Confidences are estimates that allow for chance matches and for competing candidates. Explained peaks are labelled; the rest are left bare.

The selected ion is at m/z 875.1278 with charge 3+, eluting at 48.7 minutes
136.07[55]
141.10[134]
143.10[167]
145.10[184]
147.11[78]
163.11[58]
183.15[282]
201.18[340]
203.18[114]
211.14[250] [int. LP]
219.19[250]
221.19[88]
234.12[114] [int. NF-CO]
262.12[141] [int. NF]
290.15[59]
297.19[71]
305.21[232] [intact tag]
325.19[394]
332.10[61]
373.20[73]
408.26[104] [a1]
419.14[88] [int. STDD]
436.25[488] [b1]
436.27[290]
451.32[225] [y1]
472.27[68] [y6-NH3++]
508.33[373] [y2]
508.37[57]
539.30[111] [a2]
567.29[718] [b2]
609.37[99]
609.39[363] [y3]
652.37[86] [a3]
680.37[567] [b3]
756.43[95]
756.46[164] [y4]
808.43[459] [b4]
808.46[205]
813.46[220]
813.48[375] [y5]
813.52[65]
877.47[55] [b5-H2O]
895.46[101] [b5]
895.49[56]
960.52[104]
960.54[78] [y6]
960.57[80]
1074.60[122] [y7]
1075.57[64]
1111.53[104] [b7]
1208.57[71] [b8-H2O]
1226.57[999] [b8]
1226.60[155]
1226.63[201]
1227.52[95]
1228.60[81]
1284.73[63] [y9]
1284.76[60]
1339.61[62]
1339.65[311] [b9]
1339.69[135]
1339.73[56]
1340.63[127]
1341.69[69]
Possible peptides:
- (+304.21)-MMLQSTDDLPLNFGFTGK(+304.21) (confident)
Modified residues: an iTRAQ 8-plex tag on the N-terminus and an iTRAQ 8-plex tag on K18
Formula: C103[13C]14H187N27[15N]2O34S2
Calculated mass: 2622.3647 Da
Precursor error: -1.2 ppm
Explained intensity: 59%
Cleavages seen: 15 of 17
Measured neutral mass: 2622.362 Da
Order not shown by the fragments: T6-D7, P10-L11

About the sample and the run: The sample analysed here came from Arachis hypogaea. Sample conditions: run type: fraction series; material: shell; extract: high-pH reversed-phase peptide fraction; itraq channels: mixed treatment conditions. The digest was prepared with trypsin. Instrument for these spectra: TripleTOF 5600.